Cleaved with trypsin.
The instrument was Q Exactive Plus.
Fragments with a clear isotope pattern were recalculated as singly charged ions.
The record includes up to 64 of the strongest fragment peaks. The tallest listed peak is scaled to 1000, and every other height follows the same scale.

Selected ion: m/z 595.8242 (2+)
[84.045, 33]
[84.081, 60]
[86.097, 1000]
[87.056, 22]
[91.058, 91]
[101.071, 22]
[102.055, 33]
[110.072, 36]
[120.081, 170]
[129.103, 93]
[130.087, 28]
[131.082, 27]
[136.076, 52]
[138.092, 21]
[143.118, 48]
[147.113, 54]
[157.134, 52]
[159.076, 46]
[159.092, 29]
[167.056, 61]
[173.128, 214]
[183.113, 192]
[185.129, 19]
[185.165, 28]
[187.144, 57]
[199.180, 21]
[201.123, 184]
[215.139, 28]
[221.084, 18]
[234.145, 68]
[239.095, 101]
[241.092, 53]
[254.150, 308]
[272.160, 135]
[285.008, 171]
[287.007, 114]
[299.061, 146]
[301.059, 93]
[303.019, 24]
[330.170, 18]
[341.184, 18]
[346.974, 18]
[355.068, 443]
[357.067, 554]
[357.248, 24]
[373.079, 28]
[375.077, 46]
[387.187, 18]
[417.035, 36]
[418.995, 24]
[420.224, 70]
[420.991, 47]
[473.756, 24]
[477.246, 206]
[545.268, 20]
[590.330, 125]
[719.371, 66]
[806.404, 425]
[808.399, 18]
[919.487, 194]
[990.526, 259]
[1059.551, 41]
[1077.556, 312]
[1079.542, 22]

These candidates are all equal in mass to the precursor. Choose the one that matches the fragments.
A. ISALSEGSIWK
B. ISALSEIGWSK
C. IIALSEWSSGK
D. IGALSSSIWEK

ISALSEIGWSK, labeled B. Matched b and y ions stand at 9 for A, 12 for B, 2 for C and 2 for D.

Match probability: 0.99
Marked peaks: 147.113 = y1 | 234.145 = y2 | 420.224 = y3 | 477.246 = y4 | 590.330 = y5 | 719.371 = y6 | 806.404 = y7 | 919.487 = y8 | 990.526 = y9 | 1077.556 = y10 | 201.123 = b2 | 272.160 = b3 | 129.103 = y1-H2O | 130.087 = y1-NH3 | 1059.551 = y10-H2O | 183.113 = b2-H2O | 254.150 = b3-H2O | 173.128 = a2 | 131.082 = internal-SA-CO | 157.134 = internal-AL-CO | 159.076 = internal-SA | 185.129 = internal-AL | 387.187 = internal-SEIG | 84.045 = imm(E-H2O) | 84.081 = imm(K-NH3) | 86.097 = imm(L/I) | 102.055 = imm(E) | 159.092 = imm(W)